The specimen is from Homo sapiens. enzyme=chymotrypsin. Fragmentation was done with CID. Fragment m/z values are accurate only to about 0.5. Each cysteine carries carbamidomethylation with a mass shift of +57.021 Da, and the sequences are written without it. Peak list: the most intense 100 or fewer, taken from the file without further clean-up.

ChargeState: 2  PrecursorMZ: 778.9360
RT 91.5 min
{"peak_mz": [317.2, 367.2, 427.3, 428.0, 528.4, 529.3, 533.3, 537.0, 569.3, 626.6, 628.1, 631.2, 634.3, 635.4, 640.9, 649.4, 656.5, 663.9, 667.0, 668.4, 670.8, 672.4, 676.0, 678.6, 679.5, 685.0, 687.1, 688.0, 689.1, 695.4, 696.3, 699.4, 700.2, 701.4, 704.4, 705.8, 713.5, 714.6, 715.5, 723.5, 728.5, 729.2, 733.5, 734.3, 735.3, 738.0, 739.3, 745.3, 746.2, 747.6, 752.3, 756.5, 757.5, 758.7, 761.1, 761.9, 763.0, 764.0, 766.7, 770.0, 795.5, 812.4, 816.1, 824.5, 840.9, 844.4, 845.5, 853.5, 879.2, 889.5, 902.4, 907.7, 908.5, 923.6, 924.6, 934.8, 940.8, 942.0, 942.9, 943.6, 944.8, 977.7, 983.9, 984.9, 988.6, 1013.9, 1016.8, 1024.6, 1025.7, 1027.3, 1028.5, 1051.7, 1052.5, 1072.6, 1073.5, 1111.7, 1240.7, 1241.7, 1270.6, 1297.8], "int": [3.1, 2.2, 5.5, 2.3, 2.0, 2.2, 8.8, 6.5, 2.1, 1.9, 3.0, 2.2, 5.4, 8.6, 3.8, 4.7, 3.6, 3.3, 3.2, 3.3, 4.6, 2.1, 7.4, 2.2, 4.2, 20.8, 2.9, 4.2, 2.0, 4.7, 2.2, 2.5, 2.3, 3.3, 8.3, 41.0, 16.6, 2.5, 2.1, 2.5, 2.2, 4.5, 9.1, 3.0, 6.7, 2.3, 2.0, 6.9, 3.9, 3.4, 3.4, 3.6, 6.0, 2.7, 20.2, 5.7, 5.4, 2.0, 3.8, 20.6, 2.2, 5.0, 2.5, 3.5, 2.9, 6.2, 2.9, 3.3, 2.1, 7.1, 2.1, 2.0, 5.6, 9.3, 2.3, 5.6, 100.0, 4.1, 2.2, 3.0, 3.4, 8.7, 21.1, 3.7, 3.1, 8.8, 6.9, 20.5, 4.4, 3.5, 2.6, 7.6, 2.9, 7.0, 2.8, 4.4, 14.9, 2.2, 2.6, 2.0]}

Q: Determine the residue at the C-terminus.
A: That is leucine or isoleucine (L/I).

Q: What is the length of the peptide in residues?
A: It contains 15 residues.

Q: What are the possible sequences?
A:
* IVNELVRVTSEGAGL (99%)

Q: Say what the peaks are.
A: 685.0 -> b13++; 770.0 -> precursor-H2O++; 1024.6 -> b9; 713.5 -> b14++ or y14-H2O++; 1240.7 -> b11; 923.6 -> b8; 733.5 -> y8; 533.3 -> y6; 704.4 -> b14-H2O++; 889.5 -> y9; 634.3 -> y7; 1111.7 -> b10; 1025.7 -> b9 M+1; 824.5 -> b7; 668.4 -> b6; 988.6 -> y10; 317.2 -> y4; 924.6 -> b8 M+1; 1241.7 -> b11 M+1; 569.3 -> b5; 1297.8 -> b12